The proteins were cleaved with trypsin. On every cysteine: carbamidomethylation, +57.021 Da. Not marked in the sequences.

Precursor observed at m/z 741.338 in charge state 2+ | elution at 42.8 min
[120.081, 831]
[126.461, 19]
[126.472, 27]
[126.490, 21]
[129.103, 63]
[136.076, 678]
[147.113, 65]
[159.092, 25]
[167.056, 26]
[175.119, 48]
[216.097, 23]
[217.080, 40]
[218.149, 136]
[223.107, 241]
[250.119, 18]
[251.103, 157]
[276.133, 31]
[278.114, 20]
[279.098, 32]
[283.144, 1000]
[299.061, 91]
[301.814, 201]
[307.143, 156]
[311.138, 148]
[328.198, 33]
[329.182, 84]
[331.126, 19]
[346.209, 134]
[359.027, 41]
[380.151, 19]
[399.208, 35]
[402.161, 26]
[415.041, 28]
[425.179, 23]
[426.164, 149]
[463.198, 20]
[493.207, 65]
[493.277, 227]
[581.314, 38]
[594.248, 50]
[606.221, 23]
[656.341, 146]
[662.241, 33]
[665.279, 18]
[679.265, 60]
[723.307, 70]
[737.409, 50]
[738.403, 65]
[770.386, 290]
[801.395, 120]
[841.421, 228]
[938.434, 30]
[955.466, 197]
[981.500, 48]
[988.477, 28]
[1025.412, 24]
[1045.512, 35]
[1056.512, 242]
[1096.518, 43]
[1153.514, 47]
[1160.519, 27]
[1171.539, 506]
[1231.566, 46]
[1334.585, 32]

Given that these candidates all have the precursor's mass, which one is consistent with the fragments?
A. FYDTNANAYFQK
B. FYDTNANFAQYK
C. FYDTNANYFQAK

C; FYDTNANYFQAK. Count of matched b and y ions: 10 for A, 10 for B and 12 for C.

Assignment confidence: secure
Peak annotations: 120.081 immonium F; 129.103 y1-H2O; 136.076 immonium Y; 147.113 y1; 216.097 int. TN; 217.080 int. DT; 218.149 y2; 250.119 int. NY-CO; 251.103 int. YD-CO; 276.133 int. FQ; 278.114 int. NY; 279.098 int. YD; 283.144 a2; 311.138 b2; 328.198 y3-H2O; 329.182 y3-NH3; 331.126 int. DTN; 346.209 y3; 402.161 int. DTNA; 425.179 int. NYF; 426.164 b3; 493.277 y4; 656.341 y5; 770.386 y6; 841.421 y7; 938.434 y8-NH3; 955.466 y8; 1056.512 y9; 1171.539 y10